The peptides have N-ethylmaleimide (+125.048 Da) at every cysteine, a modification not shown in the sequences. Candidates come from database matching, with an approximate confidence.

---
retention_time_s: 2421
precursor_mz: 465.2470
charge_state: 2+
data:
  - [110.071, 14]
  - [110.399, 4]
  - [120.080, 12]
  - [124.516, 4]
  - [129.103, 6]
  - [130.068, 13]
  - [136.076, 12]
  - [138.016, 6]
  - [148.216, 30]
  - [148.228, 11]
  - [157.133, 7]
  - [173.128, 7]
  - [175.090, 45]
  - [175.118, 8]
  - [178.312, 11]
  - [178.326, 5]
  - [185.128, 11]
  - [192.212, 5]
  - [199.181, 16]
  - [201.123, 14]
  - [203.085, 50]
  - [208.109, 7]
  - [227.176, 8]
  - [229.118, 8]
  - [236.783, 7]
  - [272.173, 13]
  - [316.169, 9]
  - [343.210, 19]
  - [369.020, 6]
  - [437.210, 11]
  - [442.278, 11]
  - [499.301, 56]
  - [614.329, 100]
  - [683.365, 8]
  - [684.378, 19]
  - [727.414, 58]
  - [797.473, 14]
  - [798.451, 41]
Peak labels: 614.329: y(6), 727.414: y(7), 499.301: y(5), 203.085: b(2), 175.090: a(2), 798.451: y(8), 343.210: y(3), 201.123: internal-ID-28, 272.173: y(2), 442.278: y(4), 185.128: internal-AI, 316.169: b(3), 229.118: internal-ID, 175.118: y(1), 157.133: internal-AI-28
Peptide: MAIDGVAPR
Reliability: 0.99
Mods: none
Monoisotopic mass: 928.4800 Da
Error: -0.6 ppm
Explained intensity: 66%
Bonds covered: 8 of 8
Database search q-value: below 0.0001
Observed mass: 928.479 Da

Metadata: Species listed for the study: Yarrowia lipolytica and Rhodotorula toruloides. Enzyme: trypsin. Spectra were acquired by HCD fragmentation.